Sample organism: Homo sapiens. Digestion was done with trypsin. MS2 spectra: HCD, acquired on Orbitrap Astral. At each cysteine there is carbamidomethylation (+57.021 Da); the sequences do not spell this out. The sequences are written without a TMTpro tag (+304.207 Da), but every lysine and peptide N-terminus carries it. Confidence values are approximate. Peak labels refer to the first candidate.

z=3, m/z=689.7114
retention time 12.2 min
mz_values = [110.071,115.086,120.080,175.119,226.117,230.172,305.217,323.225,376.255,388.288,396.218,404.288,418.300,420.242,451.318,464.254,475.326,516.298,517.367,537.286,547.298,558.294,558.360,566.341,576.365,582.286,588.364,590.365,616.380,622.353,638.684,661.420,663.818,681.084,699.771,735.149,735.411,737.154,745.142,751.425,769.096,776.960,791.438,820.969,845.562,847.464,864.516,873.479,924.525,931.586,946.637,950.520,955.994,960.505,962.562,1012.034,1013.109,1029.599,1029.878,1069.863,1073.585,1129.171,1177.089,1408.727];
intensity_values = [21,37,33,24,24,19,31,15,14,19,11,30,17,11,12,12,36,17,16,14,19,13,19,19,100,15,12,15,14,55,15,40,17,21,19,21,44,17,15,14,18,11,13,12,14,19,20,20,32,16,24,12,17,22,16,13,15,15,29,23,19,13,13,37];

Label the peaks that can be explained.
622.353 (b3), 475.326 (b2), 120.080 (imm(F)), 175.119 (y1), 960.505 (y9), 873.479 (y8), 558.360 (b3-CH4SO), 847.464 (b5), 1073.585 (y10), 418.300 (b1), 616.380 (y5)

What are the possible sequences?
LGM(+15.99)PQFLSGEAQSLLR - firm, 99%

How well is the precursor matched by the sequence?
With a calculated m/z of 689.7124, the error comes to -1.5 ppm.

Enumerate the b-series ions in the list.
b1, b2, b3 and b5.